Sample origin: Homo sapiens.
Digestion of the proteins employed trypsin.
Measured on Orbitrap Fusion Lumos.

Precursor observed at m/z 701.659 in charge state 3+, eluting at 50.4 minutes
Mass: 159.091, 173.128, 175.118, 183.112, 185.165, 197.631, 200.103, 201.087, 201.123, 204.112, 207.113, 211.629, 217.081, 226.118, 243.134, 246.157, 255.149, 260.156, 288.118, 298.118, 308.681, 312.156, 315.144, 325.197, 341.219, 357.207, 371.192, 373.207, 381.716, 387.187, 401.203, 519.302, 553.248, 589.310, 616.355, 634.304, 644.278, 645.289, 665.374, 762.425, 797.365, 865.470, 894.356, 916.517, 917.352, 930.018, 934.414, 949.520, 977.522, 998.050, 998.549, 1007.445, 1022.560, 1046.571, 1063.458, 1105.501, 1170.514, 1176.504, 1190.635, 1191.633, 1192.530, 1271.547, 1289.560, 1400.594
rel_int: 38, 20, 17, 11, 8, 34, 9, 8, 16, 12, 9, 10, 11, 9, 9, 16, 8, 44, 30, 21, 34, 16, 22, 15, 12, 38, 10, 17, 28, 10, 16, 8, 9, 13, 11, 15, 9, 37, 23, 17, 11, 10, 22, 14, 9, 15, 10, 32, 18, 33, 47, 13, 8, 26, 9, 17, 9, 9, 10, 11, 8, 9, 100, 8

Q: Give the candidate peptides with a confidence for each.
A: LSEAVWQPEEHYSSSPEK
Confidence: 99%

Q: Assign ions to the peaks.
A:
immonium W 159.091
a2+ 173.128
b2-H2O+ 183.112
b2+ 201.123
internal SEA 288.118
b3-H2O+ 312.156
y3+ 373.207
internal SEAV 387.187
b4+ 401.203
y6+ 634.304
y11++ 645.289
y7+ 797.365
y8+ 934.414
y9+ 1063.458
y11-H2O+ 1271.547
y11+ 1289.560
y12-NH3+ 1400.594
Looks chimeric with: ARPPPPPPPPAPPRPPPAAPSPPAAPGPR (4+, m/z 701.89): y1+ 175.118, b3+ 325.197, b5+ 519.302, b6+ 616.355, y7+ 665.374, y8+ 762.425